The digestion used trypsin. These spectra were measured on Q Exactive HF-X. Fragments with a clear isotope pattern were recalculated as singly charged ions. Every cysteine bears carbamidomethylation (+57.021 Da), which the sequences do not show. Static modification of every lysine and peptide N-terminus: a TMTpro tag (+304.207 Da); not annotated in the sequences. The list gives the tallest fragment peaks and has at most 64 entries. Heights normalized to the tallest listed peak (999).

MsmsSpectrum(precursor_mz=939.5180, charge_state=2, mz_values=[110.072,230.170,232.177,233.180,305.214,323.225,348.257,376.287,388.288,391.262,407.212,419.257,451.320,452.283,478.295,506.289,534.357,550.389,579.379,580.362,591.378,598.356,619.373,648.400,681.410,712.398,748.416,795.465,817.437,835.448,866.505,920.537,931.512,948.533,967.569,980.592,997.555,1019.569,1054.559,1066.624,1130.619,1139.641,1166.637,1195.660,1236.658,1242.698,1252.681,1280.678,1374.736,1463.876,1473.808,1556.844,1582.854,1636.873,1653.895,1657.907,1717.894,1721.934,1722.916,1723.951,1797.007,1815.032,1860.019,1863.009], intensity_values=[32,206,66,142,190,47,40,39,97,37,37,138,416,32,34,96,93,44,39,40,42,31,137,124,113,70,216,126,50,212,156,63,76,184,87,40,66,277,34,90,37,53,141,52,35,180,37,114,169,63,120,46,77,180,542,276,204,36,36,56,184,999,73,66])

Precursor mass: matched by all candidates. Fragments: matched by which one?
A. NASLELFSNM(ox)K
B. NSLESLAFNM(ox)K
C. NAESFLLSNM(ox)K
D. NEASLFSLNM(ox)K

Answer: B, NSLESLAFNM(ox)K. Matching the b and y ions to the spectrum gives 6 for A, 13 for B, 6 for C and 6 for D.

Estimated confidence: confident
Peak assignments:
* 451.320 = y1+
* 1019.569 = b7+
* 748.416 = b4+
* 835.448 = b5+
* 305.214 = intact tag
* 948.533 = b6+
* 866.505 = y5-CH4SO+
* 1166.637 = b8+
* 419.257 = b1+
* 619.373 = b3+
* 795.465 = y4-CH4SO+
* 648.400 = y3-CH4SO+
* 1280.678 = b9+
* 506.289 = b2+
* 534.357 = y2-CH4SO+
* 1066.624 = y7-CH4SO+
* 931.512 = b6-NH3+
* 712.398 = y3+
* 920.537 = a6+
* 1195.660 = y8-CH4SO+
* 817.437 = b5-H2O+
* 591.378 = a3+
* 391.262 = a1+
* 1130.619 = y7+
* 1252.681 = a9+
* 478.295 = a2+
* 598.356 = y2+